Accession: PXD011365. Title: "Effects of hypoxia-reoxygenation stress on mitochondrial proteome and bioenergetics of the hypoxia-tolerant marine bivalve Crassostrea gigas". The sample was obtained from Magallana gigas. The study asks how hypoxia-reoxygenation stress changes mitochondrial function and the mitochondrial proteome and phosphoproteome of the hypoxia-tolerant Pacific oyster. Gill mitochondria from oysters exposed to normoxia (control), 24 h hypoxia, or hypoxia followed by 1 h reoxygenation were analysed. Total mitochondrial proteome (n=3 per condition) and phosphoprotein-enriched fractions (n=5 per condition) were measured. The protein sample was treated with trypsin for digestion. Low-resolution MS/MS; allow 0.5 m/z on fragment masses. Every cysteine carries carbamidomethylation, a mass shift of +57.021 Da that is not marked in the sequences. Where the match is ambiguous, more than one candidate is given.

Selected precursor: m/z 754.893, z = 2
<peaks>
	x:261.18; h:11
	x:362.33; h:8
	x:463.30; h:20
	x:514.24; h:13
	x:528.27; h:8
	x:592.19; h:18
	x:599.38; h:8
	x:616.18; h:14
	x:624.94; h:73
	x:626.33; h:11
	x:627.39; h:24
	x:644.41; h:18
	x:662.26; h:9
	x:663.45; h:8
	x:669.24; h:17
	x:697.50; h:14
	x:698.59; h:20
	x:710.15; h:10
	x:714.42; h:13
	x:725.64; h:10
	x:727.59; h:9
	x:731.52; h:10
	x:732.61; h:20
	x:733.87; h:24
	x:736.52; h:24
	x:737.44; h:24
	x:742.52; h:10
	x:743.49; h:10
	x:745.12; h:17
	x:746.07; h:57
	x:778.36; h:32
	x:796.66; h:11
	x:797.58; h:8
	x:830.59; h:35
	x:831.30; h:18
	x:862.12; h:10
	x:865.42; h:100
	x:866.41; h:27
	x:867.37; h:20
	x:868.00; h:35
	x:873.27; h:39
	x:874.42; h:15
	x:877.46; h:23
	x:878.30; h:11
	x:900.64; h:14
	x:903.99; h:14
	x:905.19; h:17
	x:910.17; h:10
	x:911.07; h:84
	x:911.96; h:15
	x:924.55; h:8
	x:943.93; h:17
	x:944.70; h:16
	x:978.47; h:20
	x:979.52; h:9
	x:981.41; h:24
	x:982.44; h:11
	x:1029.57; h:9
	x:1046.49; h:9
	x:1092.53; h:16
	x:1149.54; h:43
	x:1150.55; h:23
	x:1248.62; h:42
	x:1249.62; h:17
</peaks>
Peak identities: 362.33 (y3 +SQK) | 463.30 (y4 +T) | 592.19 (y5 +E) | 778.36 (y6 +W) | 865.42 (y7 +S) | 978.47 (y8 +L) | 1092.53 (y9 +N) | 1149.54 (y10 +G) | 1248.62 (y11 +V) | 624.94 (y11++) | 698.59 (y12++ +F) | 261.18 (b2 +IF) | 644.41 (b6) | 731.52 (b7 +S) | 1046.49 (b9 +WE) | 514.24 (b5-NH3) | 626.33 (b6-H2O) | 627.39 (b6-NH3) | 714.42 (b7-NH3) | 1029.57 (b9-NH3) | 746.07 (parent-H2O++) | 866.41 (y7 iso1) | 979.52 (y8 iso1) | 1150.55 (y10 iso1) | 1249.62 (y11 iso1)
Best match: IFVGNLSWETSQK (confidence 99%)
Calculated monoisotopic mass: 1507.7671 Da | Cleavages seen: 10 of 12 | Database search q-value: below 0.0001